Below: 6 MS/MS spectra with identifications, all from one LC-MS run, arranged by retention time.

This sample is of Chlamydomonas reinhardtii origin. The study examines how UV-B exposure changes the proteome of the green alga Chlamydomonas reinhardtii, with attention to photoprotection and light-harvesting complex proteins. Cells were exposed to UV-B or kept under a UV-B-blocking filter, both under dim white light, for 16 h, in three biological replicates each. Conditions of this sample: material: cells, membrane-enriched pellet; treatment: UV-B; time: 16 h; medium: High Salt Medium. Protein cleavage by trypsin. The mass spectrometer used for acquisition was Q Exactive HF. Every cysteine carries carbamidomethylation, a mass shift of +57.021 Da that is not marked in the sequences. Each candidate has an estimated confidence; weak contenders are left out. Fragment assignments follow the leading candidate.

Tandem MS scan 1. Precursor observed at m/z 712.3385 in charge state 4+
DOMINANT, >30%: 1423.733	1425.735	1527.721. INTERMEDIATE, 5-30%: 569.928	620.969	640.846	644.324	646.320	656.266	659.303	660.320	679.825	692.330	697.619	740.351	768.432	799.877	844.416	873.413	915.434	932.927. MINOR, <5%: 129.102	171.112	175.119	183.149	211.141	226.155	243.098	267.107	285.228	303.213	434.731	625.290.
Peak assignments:
175.12 → y1 +R
303.21 → y2 +K
659.30 → y10²⁺
1527.72 → y12 +PI
799.88 → y13²⁺ +A
932.93 → y15²⁺ +EH
740.35 → y18³⁺ +PKE
243.10 → b2 +(ac)-AE
660.32 → b11²⁺
Peptide matches:
1. (ac)-AEQEKPKEEHAPINFDENHEEKR, 90%
Intensity explained: 29%
Neutral mass: 2845.325 Da
Order not fixed by the main ion series: A1-E2, Q3-K5, P6-E8, E9-H10, P12-I13, N14-E21

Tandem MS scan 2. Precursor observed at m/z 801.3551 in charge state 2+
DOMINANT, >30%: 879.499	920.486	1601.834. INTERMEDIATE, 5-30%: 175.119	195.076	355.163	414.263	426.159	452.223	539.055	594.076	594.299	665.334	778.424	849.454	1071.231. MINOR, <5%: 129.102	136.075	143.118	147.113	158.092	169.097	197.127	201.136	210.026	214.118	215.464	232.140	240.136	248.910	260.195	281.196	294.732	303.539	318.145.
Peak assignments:
175.12 → y1 +R
232.14 → y2 +G
452.22 → y4 +GY
594.30 → y6 +AA
665.33 → y7 +A
778.42 → y8 +L
849.45 → y9 +A
920.49 → y10 +A
158.09 → y1-NH3
214.12 → int AAA
136.08 → imm. Y
Peptide matches:
1. SDNAM(ox)M(ox)AALAAAGYGR, 99%
Intensity explained: 40%
Neutral mass: 1600.696 Da
Order not fixed by the main ion series: S1-M6, G13-Y14

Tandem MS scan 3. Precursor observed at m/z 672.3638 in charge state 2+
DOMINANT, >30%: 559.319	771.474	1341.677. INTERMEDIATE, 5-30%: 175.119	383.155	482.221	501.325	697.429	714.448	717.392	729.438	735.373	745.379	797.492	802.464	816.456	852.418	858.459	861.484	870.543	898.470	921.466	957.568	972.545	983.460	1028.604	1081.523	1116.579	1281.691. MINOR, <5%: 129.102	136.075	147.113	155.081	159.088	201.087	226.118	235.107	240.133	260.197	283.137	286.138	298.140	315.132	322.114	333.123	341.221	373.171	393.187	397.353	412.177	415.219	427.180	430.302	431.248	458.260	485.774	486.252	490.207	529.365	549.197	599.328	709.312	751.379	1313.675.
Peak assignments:
175.12 → y1 +R
559.32 → y5
745.38 → y7 +AD
858.46 → y8 +L
373.17 → b4
486.25 → b5 +L
599.33 → b6 +L
155.08 → b2-H2O
226.12 → b3-H2O
458.26 → a5
Peptide matches:
1. ATAELLADPSSLR, 90%
Intensity explained: 20%
Neutral mass: 1342.713 Da
Order not fixed by the main ion series: A1-E4, A7-D8, P9-L12

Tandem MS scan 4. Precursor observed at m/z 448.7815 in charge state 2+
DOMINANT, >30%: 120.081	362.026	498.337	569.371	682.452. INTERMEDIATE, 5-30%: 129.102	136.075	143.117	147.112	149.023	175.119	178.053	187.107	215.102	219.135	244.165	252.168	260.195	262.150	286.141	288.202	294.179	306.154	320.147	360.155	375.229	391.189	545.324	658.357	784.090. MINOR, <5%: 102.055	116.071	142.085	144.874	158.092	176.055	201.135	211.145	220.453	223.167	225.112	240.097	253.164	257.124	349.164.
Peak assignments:
175.12 → y1 +R
288.20 → y2 +L
498.34 → y4 +PL
569.37 → y5 +A
682.45 → y6 +I
215.10 → b2 +DV
158.09 → y1-NH3
187.11 → a2
211.15 → int PL
Peptide matches:
1. DVIAPLLR, 98%
Intensity explained: 48%
Neutral mass: 895.548 Da
Order not fixed by the main ion series: D1-V2, P5-L6

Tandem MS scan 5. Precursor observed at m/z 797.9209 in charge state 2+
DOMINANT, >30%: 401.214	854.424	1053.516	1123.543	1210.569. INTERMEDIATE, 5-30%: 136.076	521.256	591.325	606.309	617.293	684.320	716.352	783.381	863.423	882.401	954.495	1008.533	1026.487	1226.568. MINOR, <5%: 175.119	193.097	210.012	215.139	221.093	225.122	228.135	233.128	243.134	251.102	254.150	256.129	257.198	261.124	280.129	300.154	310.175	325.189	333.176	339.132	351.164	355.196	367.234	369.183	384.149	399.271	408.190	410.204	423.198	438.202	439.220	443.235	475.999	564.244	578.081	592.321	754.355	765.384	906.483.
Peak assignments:
333.18 → y3 +ADK
521.26 → y5 +ST
684.32 → y6 +Y
783.38 → y7 +V
854.42 → y8 +A
243.13 → b2 +EL
300.15 → b3 +G
765.38 → y7-H2O
225.12 → b2-H2O
215.14 → a2
136.08 → imm. Y
Peptide matches:
1. ELGLQTVAVYSTADK, 99%
Intensity explained: 16%
Neutral mass: 1593.827 Da
Order not fixed by the main ion series: E1-L2, L4-V7, S11-T12, A13-K15
Further peaks fit a co-eluting peptide: GYYSPYFVTDPER (2+, m/z 797.36): y1 175.12, b2 221.09, y3 401.21, y6 716.35, y7 863.42, y8 1026.49, y9 1123.54, y10 1210.57

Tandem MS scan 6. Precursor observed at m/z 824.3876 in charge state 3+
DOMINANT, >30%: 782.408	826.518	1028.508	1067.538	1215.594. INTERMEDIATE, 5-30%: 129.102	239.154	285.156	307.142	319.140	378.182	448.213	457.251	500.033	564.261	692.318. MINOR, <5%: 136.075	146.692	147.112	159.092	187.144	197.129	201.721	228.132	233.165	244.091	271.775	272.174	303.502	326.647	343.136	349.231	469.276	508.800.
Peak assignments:
147.11 → y1 +K
307.14 → y2 +C
378.18 → y3 +A
564.26 → y4 +W
692.32 → y5 +Q
285.16 → b3 +GVQ
448.21 → b4 +Y
129.10 → a2
136.08 → imm. Y
159.09 → imm. W
Peptide matches:
1. GVQYLNEIKDSCVAAMQWACK, 90%
Intensity explained: 14%
Neutral mass: 2470.141 Da
Order not fixed by the main ion series: G1-Q3, L5-M16